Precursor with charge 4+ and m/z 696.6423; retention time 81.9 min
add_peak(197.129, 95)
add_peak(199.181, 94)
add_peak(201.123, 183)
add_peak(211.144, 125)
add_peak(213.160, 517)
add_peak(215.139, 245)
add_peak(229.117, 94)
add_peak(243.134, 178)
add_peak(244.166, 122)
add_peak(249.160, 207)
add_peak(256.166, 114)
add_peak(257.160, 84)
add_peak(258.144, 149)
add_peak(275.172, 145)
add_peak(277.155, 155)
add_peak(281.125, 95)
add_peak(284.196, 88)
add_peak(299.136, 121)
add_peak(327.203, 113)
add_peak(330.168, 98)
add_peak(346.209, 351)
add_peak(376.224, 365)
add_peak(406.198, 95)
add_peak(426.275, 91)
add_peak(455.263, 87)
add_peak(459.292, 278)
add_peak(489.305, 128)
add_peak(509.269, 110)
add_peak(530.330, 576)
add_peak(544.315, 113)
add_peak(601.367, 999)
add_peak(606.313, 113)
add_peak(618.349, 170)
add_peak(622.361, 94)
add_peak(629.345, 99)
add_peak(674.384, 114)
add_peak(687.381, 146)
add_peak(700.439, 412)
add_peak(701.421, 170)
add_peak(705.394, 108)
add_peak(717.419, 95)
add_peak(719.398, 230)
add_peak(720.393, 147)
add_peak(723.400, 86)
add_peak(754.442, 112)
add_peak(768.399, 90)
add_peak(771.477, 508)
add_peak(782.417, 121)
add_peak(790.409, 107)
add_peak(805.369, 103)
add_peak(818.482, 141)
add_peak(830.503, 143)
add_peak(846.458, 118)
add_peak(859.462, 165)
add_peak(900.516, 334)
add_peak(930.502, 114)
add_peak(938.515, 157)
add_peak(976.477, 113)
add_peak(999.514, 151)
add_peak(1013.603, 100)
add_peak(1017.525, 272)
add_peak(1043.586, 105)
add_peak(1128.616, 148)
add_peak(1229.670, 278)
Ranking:
  VIYIETPSNPLLTITDLEAVAALAQK [99%]
Molecular formula: C127H211N29O40 | Mass error: +1.2 ppm | Share of listed intensity explained: 72% | Bond coverage: 17 of 25 | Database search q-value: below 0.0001
Fragment matches:
add_peak(197.129, 95) (internal-LT-H2O)
add_peak(199.181, 94) (unknown)
add_peak(201.123, 183) (internal-DL-CO)
add_peak(211.144, 125) (internal-PL)
add_peak(213.160, 517) (b2)
add_peak(215.139, 245) (internal-LT)
add_peak(229.117, 94) (internal-DL)
add_peak(243.134, 178) (internal-IE)
add_peak(244.166, 122) (unknown)
add_peak(249.160, 207) (internal-IY-CO)
add_peak(256.166, 114) (internal-AAL)
add_peak(257.160, 84) (y2-H2O)
add_peak(258.144, 149) (y2-NH3)
add_peak(275.172, 145) (y2)
add_peak(277.155, 155) (internal-IY)
add_peak(281.125, 95) (internal-PSN-H2O)
add_peak(284.196, 88) (unknown)
add_peak(299.136, 121) (internal-PSN)
add_peak(327.203, 113) (internal-AALA)
add_peak(330.168, 98) (internal-ITD)
add_peak(346.209, 351) (y3)
add_peak(376.224, 365) (b3)
add_peak(406.198, 95) (internal-YIE)
add_peak(426.275, 91) (unknown)
add_peak(455.263, 87) (unknown)
add_peak(459.292, 278) (y4)
add_peak(489.305, 128) (b4)
add_peak(509.269, 110) (internal-PSNPL)
add_peak(530.330, 576) (y5)
add_peak(544.315, 113) (unknown)
add_peak(601.367, 999) (y6)
add_peak(606.313, 113) (unknown)
add_peak(618.349, 170) (b5)
add_peak(622.361, 94) (unknown)
add_peak(629.345, 99) (unknown)
add_peak(674.384, 114) (unknown)
add_peak(687.381, 146) (unknown)
add_peak(700.439, 412) (y7)
add_peak(701.421, 170) (unknown)
add_peak(705.394, 108) (unknown)
add_peak(717.419, 95) (unknown)
add_peak(719.398, 230) (b6)
add_peak(720.393, 147) (unknown)
add_peak(723.400, 86) (unknown)
add_peak(754.442, 112) (y8-NH3)
add_peak(768.399, 90) (unknown)
add_peak(771.477, 508) (y8)
add_peak(782.417, 121) (unknown)
add_peak(790.409, 107) (unknown)
add_peak(805.369, 103) (unknown)
add_peak(818.482, 141) (unknown)
add_peak(830.503, 143) (unknown)
add_peak(846.458, 118) (unknown)
add_peak(859.462, 165) (unknown)
add_peak(900.516, 334) (y9)
add_peak(930.502, 114) (unknown)
add_peak(938.515, 157) (unknown)
add_peak(976.477, 113) (unknown)
add_peak(999.514, 151) (b9-H2O)
add_peak(1013.603, 100) (y10)
add_peak(1017.525, 272) (b9)
add_peak(1043.586, 105) (unknown)
add_peak(1128.616, 148) (y11)
add_peak(1229.670, 278) (y12)

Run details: The analysed material came from Maribacter sp. MAR_2009_72. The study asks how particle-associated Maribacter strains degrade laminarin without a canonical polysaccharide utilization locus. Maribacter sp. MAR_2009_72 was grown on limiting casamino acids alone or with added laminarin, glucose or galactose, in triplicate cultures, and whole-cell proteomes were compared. Sample details: strain: MAR_2009_72 (DSM 29384); material: cells; medium: HaHa_100V with 0.3 g/L casamino acids; treatment: galactose; dose: 2 g/L; time: harvest at OD600 0.25. Peptides were produced with trypsin as the protease. Setup: Q Exactive HF, HCD.